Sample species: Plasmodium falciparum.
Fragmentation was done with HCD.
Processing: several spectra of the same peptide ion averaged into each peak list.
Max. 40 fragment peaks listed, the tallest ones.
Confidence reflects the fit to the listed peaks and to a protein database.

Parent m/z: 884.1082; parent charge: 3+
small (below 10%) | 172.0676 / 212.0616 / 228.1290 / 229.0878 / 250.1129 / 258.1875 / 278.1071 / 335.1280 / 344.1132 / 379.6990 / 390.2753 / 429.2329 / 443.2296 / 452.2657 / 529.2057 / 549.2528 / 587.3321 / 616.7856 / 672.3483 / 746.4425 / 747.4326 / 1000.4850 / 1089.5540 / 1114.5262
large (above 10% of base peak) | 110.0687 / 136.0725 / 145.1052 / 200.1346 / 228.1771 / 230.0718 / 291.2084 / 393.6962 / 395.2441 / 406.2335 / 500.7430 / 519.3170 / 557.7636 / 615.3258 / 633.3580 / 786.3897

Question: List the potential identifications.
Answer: [+144.1021]-IHGYGNVDNYGNIDNNINIDK[+144.1021], probability 0.99

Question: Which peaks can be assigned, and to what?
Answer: 291.2084 [y1], 406.2335 [y2], 519.3170 [y3], 633.3580 [y4], 746.4425 [y5], 1089.5540 [y8], 258.1875 [b1], 395.2441 [b2], 452.2657 [b3], 615.3258 [b4], 672.3483 [b5], 786.3897 [b6], 393.6962 [b6 2+], 443.2296 [b7 2+], 1000.4850 [b8], 500.7430 [b8 2+], 1114.5262 [b9], 557.7636 [b9 2+], 549.2528 [b9-NH3 2+], 587.3321 [a4], 172.0676 [internal-GN], 200.1346 [internal-NI-CO], 228.1290 [internal-NI], 229.0878 [internal-NN], 230.0718 [internal-DN], 250.1129 [internal-NY-CO], 278.1071 [internal-NY], 335.1280 [internal-YGN], 344.1132 [internal-DNN], 110.0687 [immonium H], 136.0725 [immonium Y], 145.1052 [tag ion]

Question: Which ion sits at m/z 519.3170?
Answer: m/z 519.3170, ion y3, the last 3 residues (IDK), charge 1+.

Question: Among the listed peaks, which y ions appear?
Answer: y1, y2, y3, y4, y5 and y8.